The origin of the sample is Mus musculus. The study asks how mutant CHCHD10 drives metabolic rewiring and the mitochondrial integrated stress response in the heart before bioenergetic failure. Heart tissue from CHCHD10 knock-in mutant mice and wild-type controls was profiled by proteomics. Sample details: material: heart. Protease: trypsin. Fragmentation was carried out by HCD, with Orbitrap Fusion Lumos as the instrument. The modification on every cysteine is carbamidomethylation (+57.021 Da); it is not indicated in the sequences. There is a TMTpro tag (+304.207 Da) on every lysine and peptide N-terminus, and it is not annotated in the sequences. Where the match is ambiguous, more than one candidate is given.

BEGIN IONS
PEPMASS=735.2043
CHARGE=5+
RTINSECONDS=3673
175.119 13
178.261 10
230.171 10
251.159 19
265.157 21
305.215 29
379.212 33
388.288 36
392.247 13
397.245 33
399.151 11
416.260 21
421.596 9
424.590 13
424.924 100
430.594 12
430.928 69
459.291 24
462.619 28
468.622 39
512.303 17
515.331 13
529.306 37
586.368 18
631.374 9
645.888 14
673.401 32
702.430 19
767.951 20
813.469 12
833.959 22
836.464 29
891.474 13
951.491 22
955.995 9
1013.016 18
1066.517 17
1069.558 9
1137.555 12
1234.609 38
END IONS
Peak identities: 175.119 y1; 416.260 y3; 515.331 y4; 586.368 y5; 673.401 y6; 836.464 y7; 951.491 y8; 1066.517 y9; 1137.555 y10; 1234.609 y11; 833.959 y12^2+; 891.474 y13^2+; 955.995 y14^2+; 1013.016 y15^2+; 1069.558 y16^2+; 392.247 b1; 529.306 b2; 265.157 b2^2+; 379.212 b4^2+; 397.245 b5^3+; 645.888 b6^2+; 430.928 b6^3+; 702.430 b7^2+; 468.622 b7^3+; 767.951 b8^2+; 512.303 b8^3+; 813.469 b13^3+; 399.151 internal PADD; 305.215 tag ion
Candidates: {"SHIDKTLMLNEDKPADDYSAVLQR": "99%"}
Modified residues: only the fixed ones
Formula: C142[13C]21H266N36[15N]6O50S
Mass error: +1.1 ppm
Share of listed intensity explained: 71%
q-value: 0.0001
Protein match: Sarcalumenin (Srl, Q7TQ48)
Protein positions: 35-58
Protein's organism: Mus musculus
Neutral mass: 3670.985 Da
Order not fixed by the main ion series: I3-D4, L22-Q23